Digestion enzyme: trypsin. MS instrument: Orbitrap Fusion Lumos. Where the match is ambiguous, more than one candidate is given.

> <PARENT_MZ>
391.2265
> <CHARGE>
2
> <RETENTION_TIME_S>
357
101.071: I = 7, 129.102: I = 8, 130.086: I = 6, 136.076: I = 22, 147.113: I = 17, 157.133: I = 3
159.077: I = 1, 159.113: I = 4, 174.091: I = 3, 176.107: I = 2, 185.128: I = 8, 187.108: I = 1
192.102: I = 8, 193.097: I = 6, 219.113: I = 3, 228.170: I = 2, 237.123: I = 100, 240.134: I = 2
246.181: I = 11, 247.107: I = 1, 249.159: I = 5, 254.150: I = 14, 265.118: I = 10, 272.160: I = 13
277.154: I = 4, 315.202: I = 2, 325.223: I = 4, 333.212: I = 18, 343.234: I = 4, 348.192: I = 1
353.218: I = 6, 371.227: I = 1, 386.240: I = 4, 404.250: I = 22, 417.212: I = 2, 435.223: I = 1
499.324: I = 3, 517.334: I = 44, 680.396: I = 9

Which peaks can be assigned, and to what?
y1 +K = 147.113; y2 +V = 246.181; y3 +S = 333.212; y4 +A = 404.250; y5 +L = 517.334; y6 +Y = 680.396; b2 +TY = 265.118; y1-H2O = 129.102; y1-NH3 = 130.086; y2-H2O = 228.170; y3-H2O = 315.202; y4-H2O = 386.240; y5-H2O = 499.324; b2-H2O = 247.107; a2 = 237.123; LA-CO internal = 157.133; AS internal = 159.077; SV-CO internal = 159.113; LA internal = 185.128; SV internal = 187.108; YL-CO internal = 249.159; LAS-H2O internal = 254.150; LAS internal = 272.160; YL internal = 277.154; YLA internal = 348.192; LASV internal = 371.227; YLAS internal = 435.223; Y immonium = 136.076

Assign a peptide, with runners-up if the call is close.
TYLASVK
ID confidence: 99%

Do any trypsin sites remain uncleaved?
No missed cleavages.

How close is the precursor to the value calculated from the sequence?
Compared with the calculated m/z (391.2264), the error amounts to +0.4 ppm.

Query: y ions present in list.
y1, y2, y3, y4, y5 and y6.